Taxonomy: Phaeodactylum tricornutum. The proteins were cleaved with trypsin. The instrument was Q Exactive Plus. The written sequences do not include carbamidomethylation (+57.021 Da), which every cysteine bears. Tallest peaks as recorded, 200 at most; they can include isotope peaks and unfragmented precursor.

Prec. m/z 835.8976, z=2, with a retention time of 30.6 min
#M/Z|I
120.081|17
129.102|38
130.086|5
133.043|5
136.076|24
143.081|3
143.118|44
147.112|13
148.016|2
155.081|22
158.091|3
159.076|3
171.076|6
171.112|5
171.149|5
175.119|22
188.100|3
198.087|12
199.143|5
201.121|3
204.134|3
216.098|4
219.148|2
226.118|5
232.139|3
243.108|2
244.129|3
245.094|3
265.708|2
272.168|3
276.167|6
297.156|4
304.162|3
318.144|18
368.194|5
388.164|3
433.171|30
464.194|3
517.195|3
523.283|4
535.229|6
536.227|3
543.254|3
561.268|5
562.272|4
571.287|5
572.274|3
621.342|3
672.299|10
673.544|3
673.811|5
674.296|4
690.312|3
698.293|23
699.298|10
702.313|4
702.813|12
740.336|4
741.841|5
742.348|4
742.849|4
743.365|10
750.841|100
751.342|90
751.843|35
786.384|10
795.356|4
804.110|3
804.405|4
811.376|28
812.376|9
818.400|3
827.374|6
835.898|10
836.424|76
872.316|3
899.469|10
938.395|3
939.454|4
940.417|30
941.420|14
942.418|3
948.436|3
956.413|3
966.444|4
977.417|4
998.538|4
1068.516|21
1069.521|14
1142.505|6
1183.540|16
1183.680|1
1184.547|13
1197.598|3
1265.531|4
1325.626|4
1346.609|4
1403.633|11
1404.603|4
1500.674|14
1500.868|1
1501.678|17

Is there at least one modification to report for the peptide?
No, none.

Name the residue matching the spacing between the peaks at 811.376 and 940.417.
The observed gap, 129.041, agrees with the residue mass of glutamate (E), 129.043.

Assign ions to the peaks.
[(133.043, "immonium C(cam)"), (136.076, "immonium Y"), (143.118, "a2+"), (155.081, "int(PG)"), (158.091, "y1-NH3+"), (171.112, "b2+"), (175.119, "y1+"), (244.129, "int(DK)"), (304.162, "y2+"), (318.144, "int(PGY)"), (433.171, "int(PGYD)"), (464.194, "y3+"), (535.229, "y4+"), (536.227, "y4+ isotope"), (561.268, "int(PGYDK)"), (562.272, "int(PGYDK) isotope"), (673.811, "y10++"), (690.312, "int(PGYDKE)"), (698.293, "y5+"), (699.298, "y5+ isotope"), (702.313, "y11++"), (740.336, "b13-NH3++"), (741.841, "y12-H2O++"), (742.348, "y12-H2O++ isotope"), (742.849, "y12-H2O++ 2nd isotope"), (750.841, "y12++"), (751.342, "y12++ isotope"), (751.843, "y12++ 2nd isotope"), (811.376, "y6+"), (812.376, "y6+ isotope"), (827.374, "precursor-NH3++"), (835.898, "precursor++"), (940.417, "y7+"), (941.420, "y7+ isotope"), (942.418, "y7+ 2nd isotope"), (1068.516, "y8+"), (1069.521, "y8+ isotope"), (1183.540, "y9+"), (1184.547, "y9+ isotope"), (1346.609, "y10+"), (1403.633, "y11+"), (1500.674, "y12+"), (1501.678, "y12+ isotope")]

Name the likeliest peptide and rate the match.
AVPGYDKELYACER (99%)

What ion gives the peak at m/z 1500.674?
m/z 1500.674 is y12+: the last 12 residues (PGYDKELYACER), charge 1+.